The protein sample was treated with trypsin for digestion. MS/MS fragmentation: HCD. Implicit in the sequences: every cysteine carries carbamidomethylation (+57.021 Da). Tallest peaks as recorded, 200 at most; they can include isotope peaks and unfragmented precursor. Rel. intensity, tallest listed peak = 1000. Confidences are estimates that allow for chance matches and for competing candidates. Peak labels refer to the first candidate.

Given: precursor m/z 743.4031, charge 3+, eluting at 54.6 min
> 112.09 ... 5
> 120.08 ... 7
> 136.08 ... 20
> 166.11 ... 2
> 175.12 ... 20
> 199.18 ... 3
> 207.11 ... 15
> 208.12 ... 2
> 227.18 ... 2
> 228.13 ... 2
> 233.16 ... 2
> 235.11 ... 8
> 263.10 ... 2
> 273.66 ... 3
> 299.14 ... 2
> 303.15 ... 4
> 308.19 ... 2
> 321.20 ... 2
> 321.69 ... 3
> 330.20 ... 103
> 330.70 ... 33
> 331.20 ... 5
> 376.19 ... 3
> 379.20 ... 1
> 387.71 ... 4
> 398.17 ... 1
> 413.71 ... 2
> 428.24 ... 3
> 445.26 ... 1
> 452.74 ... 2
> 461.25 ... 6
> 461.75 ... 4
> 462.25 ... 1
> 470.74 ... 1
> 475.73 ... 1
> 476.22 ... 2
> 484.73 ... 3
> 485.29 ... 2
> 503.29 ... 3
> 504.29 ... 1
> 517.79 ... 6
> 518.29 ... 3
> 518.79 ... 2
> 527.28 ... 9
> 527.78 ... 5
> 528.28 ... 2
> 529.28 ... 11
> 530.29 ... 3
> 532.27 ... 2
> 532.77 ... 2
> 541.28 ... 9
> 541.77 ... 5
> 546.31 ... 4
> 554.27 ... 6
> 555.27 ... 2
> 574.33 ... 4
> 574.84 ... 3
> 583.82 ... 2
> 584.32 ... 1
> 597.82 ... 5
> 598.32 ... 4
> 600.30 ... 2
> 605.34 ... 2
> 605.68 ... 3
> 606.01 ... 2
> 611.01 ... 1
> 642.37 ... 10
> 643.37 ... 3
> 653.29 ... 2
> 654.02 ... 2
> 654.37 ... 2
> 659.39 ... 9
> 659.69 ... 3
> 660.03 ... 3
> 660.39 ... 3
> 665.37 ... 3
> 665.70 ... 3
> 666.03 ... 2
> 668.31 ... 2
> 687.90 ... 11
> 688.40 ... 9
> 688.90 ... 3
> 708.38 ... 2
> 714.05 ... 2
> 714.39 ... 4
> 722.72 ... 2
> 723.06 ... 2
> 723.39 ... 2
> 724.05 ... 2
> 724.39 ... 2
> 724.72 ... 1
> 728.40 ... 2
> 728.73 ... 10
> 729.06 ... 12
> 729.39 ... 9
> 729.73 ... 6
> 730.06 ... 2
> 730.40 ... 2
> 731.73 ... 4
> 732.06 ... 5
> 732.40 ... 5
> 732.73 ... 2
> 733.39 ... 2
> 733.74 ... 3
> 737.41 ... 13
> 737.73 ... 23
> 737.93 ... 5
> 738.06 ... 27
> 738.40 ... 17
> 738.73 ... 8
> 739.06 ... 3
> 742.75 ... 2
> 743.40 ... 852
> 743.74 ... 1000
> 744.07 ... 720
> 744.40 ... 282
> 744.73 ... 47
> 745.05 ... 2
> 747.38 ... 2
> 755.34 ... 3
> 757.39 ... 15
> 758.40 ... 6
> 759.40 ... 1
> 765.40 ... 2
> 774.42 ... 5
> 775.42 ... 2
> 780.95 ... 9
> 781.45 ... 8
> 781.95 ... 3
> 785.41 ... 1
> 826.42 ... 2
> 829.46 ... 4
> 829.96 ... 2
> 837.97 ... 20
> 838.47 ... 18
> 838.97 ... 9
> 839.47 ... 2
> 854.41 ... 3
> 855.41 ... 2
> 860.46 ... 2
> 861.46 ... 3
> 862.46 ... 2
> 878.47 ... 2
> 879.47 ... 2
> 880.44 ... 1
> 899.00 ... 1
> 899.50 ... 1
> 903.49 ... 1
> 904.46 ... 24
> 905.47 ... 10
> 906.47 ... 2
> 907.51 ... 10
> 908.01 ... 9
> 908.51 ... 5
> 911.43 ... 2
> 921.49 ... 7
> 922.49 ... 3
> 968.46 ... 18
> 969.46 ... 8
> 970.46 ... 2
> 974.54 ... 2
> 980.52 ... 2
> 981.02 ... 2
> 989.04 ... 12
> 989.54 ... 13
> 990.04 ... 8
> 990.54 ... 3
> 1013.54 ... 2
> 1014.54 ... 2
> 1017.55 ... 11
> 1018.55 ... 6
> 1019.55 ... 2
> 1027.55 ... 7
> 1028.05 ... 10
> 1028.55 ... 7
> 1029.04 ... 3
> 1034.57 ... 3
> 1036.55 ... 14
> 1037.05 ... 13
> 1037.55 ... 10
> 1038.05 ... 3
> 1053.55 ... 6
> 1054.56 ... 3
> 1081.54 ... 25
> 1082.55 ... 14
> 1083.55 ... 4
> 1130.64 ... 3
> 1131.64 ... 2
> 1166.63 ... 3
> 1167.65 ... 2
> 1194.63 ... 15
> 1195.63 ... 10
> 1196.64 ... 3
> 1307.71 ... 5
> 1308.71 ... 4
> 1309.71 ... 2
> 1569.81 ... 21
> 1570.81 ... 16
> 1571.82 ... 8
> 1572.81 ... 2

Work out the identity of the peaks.
mz,ion
175.12,y1
166.11,y2++
445.26,y3
546.31,y4
273.66,y4++
659.39,y5
330.20,y5++
774.42,y6
387.71,y6++
921.49,y7
461.25,y7++
1034.57,y8
517.79,y8++
574.33,y9++
687.90,y12++
780.95,y14++
837.97,y15++
611.01,y16+++
665.37,y17+++
235.11,b2
398.17,b3
554.27,b4
668.31,b5
755.34,b6
854.41,b7
911.43,b8
968.46,b9
484.73,b9++
1081.54,b10
541.28,b10++
1194.63,b11
597.82,b11++
1307.71,b12
1569.81,b14
785.41,b14++
1027.55,b18++
428.24,y3-NH3
529.28,y4-NH3
642.37,y5-NH3
321.20,y5-H2O++
321.69,y5-NH3++
757.39,y6-NH3
379.20,y6-NH3++
903.49,y7-H2O
904.46,y7-NH3
452.74,y7-NH3++
1017.55,y8-NH3
1130.64,y9-NH3
829.46,y15-NH3++
907.51,y16-NH3++
989.04,y17-NH3++
475.73,b9-H2O++
476.22,b9-NH3++
532.27,b10-H2O++
532.77,b10-NH3++
207.11,a2
826.42,a7
1053.55,a10
1166.63,a11
737.73,precursor-NH3+++
743.40,precursor+++
199.18,LL-CO internal
227.18,LL internal
228.13,GGL internal
263.10,FD internal
376.19,LFD internal
112.09,R-NH3 immonium
120.08,F immonium
136.08,Y immonium
208.12,a2 iso1
330.70,y5++ iso1
331.20,y5++ iso2
461.75,y7++ iso1
462.25,y7++ iso2
518.29,y8++ iso1
518.79,y8++ iso2
530.29,y4-NH3 iso1
541.77,b10++ iso1
555.27,b4 iso1
574.84,y9++ iso1
598.32,b11++ iso1
643.37,y5-NH3 iso1
665.70,y17+++ iso1
666.03,y17+++ iso2
688.40,y12++ iso1
688.90,y12++ iso2
738.06,precursor-NH3+++ iso1
738.40,precursor-NH3+++ iso2
738.73,precursor-NH3+++ iso3
743.74,precursor+++ iso1
744.07,precursor+++ iso2
744.40,precursor+++ iso3
758.40,y6-NH3 iso1
759.40,y6-NH3 iso2
775.42,y6 iso1
781.45,y14++ iso1
781.95,y14++ iso2
829.96,y15-NH3++ iso1
838.47,y15++ iso1
838.97,y15++ iso2
839.47,y15++ iso3
855.41,b7 iso1
905.47,y7-NH3 iso1
906.47,y7-NH3 iso2
908.01,y16-NH3++ iso1
908.51,y16-NH3++ iso2
922.49,y7 iso1
969.46,b9 iso1
970.46,b9 iso2
989.54,y17-NH3++ iso1
990.04,y17-NH3++ iso2
990.54,y17-NH3++ iso3
1018.55,y8-NH3 iso1
1019.55,y8-NH3 iso2
1028.05,b18++ iso1
1028.55,b18++ iso2
1029.04,b18++ iso3
1054.56,a10 iso1
1082.55,b10 iso1
1083.55,b10 iso2
1131.64,y9-NH3 iso1
1167.65,a11 iso1
1195.63,b11 iso1
1196.64,b11 iso2
1308.71,b12 iso1
1309.71,b12 iso2
1570.81,b14 iso1
1571.82,b14 iso2
1572.81,b14 iso3

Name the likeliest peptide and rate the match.
AYYRNSVGGLLLFDITNRR
Match confidence: confident